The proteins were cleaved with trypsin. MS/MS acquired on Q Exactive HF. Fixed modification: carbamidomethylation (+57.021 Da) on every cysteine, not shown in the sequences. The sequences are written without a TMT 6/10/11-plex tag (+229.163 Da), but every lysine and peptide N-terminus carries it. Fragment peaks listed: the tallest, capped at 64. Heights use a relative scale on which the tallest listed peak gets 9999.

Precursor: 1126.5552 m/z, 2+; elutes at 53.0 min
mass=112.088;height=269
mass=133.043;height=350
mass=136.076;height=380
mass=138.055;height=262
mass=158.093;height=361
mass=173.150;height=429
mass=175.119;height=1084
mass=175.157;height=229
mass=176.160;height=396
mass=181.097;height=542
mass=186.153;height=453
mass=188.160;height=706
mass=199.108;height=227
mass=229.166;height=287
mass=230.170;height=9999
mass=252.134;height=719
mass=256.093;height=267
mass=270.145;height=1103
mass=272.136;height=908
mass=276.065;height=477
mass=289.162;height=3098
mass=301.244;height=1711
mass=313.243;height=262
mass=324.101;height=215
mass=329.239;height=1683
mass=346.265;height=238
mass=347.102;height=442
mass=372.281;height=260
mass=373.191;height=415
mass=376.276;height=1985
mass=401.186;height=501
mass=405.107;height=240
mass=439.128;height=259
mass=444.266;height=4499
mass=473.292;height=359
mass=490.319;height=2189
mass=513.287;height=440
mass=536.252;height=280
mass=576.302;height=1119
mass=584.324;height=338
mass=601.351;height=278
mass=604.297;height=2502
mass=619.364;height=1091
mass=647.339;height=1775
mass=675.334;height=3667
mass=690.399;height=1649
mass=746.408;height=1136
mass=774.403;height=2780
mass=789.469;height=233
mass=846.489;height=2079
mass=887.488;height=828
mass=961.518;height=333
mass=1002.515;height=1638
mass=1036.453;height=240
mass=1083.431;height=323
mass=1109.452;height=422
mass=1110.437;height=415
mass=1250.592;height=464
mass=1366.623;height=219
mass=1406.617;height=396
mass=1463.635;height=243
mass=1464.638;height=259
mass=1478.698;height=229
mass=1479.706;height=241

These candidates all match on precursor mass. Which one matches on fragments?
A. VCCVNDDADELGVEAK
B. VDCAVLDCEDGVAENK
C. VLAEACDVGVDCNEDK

Choice B, VDCAVLDCEDGVAENK. Matched b and y ions stand at 2 for A, 18 for B and 2 for C.

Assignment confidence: secure, 99%
Annotation: immonium C(cam) at 133.043, cleaved tag at 230.170, DC internal at 276.065, a1 at 301.244, b1 at 329.239, DCA internal at 347.102, y1 at 376.276, DCE internal at 405.107, b2 at 444.266, y2-NH3 at 473.292, y2 at 490.319, a3 at 576.302, y3-H2O at 601.351, b3 at 604.297, y3 at 619.364, a4 at 647.339, b4 at 675.334, y4 at 690.399, a5 at 746.408, b5 at 774.403, y5 at 789.469, y6 at 846.489, b6 at 887.488, y7 at 961.518, b7 at 1002.515, y9 at 1250.592, b10 at 1406.617, b11 at 1463.635, b11 iso1 at 1464.638, y11 at 1478.698, y11 iso1 at 1479.706